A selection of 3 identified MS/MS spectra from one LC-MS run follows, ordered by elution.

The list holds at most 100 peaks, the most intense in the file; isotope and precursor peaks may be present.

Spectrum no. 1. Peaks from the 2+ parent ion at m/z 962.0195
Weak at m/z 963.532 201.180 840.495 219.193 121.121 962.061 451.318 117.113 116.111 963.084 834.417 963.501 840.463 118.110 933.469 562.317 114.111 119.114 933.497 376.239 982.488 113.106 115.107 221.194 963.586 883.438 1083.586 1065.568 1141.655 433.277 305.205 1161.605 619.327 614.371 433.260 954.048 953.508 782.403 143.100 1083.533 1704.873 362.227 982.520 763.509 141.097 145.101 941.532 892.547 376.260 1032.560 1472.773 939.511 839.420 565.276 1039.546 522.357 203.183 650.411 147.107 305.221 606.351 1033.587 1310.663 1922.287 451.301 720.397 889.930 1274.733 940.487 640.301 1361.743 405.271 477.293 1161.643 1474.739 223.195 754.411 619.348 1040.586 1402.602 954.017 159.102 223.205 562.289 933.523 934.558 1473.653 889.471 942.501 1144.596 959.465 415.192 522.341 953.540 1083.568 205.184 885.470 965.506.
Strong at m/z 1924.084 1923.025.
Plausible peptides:
1) (+304.21)-GAEGYTVTPEYK(+304.21) - fairly confident
Interpreted peaks:
- 451.318: y1 +K(+304.21)
- 614.371: y2 +Y
- 840.463: y4 +PE
- 941.532: y5 +T
- 1040.586: y6 +V
- 1141.655: y7 +T
- 1361.743: y9 +GY
- 433.277: b2 +(+304.21)-GA
- 562.317: b3 +E
- 619.327: b4 +G
- 782.403: b5 +Y
- 883.438: b6 +T
- 982.520: b7 +V
- 1083.568: b8 +T
- 1472.773: y10-H2O
- 1065.568: b8-H2O
- 405.271: a2
- 754.411: a5
- 953.508: parent-NH3^2
- 113.106: reporter ion
- 114.111: reporter ion
- 115.107: reporter ion
- 116.111: reporter ion
- 117.113: reporter ion
- 118.110: reporter ion
- 119.114: reporter ion
- 121.121: reporter ion
- 954.017: parent-NH3^2 iso1

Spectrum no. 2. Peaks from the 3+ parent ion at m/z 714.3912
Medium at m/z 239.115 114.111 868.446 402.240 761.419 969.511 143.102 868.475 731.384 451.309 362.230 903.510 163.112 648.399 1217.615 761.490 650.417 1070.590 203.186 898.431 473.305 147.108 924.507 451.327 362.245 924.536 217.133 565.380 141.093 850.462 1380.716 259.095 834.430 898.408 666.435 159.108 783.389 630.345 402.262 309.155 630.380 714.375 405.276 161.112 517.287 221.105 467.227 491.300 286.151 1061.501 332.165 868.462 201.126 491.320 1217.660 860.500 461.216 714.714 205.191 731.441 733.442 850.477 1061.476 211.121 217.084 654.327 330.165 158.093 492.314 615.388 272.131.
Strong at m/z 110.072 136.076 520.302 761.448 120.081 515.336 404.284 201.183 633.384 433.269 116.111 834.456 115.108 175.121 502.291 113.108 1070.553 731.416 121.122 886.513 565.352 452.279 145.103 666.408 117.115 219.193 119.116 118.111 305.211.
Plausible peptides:
1) (+304.21)-GASLQYFTTHTDLVQR - fairly confident
Interpreted peaks:
- 175.121: y1 +R
- 402.240: y3 +VQ
- 515.336: y4 +L
- 630.345: y5 +D
- 731.416: y6 +T
- 868.462: y7 +H
- 969.511: y8 +T
- 1070.553: y9 +T
- 1217.615: y10 +F
- 1380.716: y11 +Y
- 362.230: b1 +(+304.21)-G
- 433.269: b2 +A
- 520.302: b3 +S
- 633.384: b4 +L
- 761.448: b5 +Q
- 924.507: b6 +Y
- 158.093: y1-NH3
- 286.151: y2-NH3
- 850.462: y7-H2O
- 502.291: b3-H2O
- 615.388: b4-H2O
- 405.276: a2
- 492.314: a3
- 714.375: parent^3
- 330.165: TDL internal
- 110.072: immonium H
- 136.076: immonium Y
- 305.211: whole tag
- 113.108: reporter ion
- 114.111: reporter ion
- 115.108: reporter ion
- 116.111: reporter ion
- 117.115: reporter ion
- 118.111: reporter ion
- 119.116: reporter ion
- 121.122: reporter ion
- 714.714: parent^3 iso1

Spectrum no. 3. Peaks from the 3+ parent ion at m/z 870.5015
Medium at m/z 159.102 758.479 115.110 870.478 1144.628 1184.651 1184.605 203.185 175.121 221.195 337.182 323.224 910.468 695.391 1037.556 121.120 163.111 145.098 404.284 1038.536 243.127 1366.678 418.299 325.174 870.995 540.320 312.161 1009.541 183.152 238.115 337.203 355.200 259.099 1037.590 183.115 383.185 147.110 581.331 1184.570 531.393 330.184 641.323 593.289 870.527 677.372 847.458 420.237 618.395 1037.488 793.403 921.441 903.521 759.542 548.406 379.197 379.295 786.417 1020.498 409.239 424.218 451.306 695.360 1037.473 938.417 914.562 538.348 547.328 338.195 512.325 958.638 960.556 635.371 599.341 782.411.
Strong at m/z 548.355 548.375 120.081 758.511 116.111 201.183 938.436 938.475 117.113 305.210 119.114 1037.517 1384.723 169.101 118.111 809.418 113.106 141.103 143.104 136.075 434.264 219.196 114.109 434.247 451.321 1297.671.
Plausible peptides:
1) (+304.21)-EFNNEVFLSPAVSIPLPK(+304.21) - confident
Interpreted peaks:
- 451.321: y1 +K(+304.21)
- 548.375: y2 +P
- 758.511: y4 +PL
- 958.638: y6 +SI
- 434.247: b1 +(+304.21)-E
- 581.331: b2 +F
- 695.360: b3 +N
- 809.418: b4 +N
- 938.436: b5 +E
- 1037.517: b6 +V
- 1184.605: b7 +F
- 1297.671: b8 +L
- 1384.723: b9 +S
- 677.372: b3-H2O
- 921.441: b5-NH3
- 1020.498: b6-NH3
- 1366.678: b9-H2O
- 910.468: a5
- 355.200: SPAV internal
- 113.106: reporter ion
- 114.109: reporter ion
- 115.110: reporter ion
- 116.111: reporter ion
- 117.113: reporter ion
- 118.111: reporter ion
- 119.114: reporter ion
- 121.120: reporter ion

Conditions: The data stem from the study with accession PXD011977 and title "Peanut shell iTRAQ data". The sample originates from Arachis hypogaea. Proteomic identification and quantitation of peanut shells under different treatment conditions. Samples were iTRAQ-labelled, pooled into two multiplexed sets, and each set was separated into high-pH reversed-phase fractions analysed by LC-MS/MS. Sample details: run type: fraction series; material: shell; extract: high-pH reversed-phase peptide fraction; itraq channels: mixed treatment conditions. Digestion: trypsin. Note that the instrument was TripleTOF 5600.